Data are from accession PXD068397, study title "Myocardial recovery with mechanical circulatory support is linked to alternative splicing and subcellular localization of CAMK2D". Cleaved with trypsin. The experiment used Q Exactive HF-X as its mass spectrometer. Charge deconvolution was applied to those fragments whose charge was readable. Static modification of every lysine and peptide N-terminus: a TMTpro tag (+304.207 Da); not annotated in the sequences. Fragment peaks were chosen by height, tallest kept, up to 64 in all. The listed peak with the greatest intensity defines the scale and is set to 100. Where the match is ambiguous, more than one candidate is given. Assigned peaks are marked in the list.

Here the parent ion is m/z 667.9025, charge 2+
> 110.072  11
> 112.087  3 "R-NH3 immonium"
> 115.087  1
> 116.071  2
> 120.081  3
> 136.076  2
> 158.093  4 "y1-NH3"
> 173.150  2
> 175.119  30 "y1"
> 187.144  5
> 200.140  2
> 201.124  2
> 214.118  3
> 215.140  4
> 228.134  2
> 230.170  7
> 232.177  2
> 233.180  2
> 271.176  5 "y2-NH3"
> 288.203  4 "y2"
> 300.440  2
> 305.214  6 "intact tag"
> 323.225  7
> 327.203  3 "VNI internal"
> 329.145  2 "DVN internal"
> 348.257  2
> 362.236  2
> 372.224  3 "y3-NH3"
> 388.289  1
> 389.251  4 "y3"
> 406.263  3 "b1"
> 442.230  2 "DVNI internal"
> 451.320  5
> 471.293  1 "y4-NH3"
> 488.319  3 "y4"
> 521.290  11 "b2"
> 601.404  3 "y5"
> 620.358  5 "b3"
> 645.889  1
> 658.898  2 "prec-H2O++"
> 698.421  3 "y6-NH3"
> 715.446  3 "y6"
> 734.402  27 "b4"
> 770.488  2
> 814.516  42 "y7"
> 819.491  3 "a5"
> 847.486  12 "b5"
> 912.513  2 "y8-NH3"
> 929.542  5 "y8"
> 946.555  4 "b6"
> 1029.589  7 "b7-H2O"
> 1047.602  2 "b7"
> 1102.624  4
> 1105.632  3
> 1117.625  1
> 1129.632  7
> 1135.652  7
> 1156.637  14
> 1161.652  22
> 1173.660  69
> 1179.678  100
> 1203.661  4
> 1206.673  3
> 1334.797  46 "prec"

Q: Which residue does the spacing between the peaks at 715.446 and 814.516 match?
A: Between the peaks lies a gap of 99.070, matching valine (V), for which the residue mass is 99.068.

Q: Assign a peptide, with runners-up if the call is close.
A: TDVNIVTIR
ID confidence: 0.99

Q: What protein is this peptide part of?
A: Isocitrate dehydrogenase [NAD] subunit alpha, mitochondrial (IDH3A, P50213), residues 138 to 146.

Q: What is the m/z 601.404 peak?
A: m/z 601.404 = y5; the last 5 residues (IVTIR), charge 1+.